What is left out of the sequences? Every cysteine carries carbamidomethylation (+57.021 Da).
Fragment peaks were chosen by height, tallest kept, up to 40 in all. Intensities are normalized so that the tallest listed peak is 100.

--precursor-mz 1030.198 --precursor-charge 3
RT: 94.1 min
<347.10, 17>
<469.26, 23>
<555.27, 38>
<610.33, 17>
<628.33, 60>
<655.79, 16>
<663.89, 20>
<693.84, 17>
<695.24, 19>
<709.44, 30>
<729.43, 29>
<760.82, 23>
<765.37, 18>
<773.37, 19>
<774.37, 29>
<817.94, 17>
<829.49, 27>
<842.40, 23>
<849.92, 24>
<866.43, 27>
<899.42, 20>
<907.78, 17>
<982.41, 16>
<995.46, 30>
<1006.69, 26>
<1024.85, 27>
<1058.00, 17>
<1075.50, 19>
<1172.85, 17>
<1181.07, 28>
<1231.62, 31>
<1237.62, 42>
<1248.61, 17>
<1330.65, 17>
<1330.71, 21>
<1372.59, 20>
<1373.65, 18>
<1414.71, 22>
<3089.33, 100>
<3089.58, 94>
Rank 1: STKPDVPTDLQFTDITDDSALVIWSVPK (60%)
Annotated peaks:
| m/z | ion |
|---|---|
| 610.33 | b6-H2O |
| 628.33 | b6 |
| 729.43 | y6 |
| 773.37 | b14^2 |
| 995.46 | b18^2 |
| 1414.71 | b26-NH3^2 |

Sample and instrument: Protein digestion was performed with trypsin. Mass spectrometer used: timsTOF Pro.